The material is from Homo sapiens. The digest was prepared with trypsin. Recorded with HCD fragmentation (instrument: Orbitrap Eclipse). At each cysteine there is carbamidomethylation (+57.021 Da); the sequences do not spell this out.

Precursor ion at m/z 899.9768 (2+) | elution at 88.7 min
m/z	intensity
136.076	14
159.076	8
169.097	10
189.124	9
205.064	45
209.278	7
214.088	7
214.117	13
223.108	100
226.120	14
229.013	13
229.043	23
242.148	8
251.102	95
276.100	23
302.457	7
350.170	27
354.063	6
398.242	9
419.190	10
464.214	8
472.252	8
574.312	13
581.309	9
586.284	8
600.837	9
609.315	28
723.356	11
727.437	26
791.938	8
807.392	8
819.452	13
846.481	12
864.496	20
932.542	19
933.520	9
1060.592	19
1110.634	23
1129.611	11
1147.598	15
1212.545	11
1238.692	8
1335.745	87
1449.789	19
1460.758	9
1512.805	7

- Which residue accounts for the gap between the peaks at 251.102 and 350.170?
  Spacing 99.068 -> valine (V), residue mass 99.068.

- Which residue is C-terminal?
  Valine, V.

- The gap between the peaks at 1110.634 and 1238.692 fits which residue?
  The peaks are 128.058 apart, matching glutamine (Q) with residue mass 128.059.

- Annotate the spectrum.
  189.124 y(2) +AV; 727.437 y(7); 864.496 y(8) +H; 1110.634 y(10) +FV; 1238.692 y(11) +Q; 1335.745 y(12) +P; 1449.789 y(13) +N; 251.102 b(2) +SY; 350.170 b(3) +V; 464.214 b(4) +N; 846.481 y(8)-H2O; 223.108 a(2); 159.076 int. SA; 214.117 int. VN; 226.120 int. PQ; 242.148 int. LQ; 609.315 int. PQFVH; 136.076 immonium Y

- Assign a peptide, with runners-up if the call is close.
  * SYVNPQFVHPILQSAV (0.99)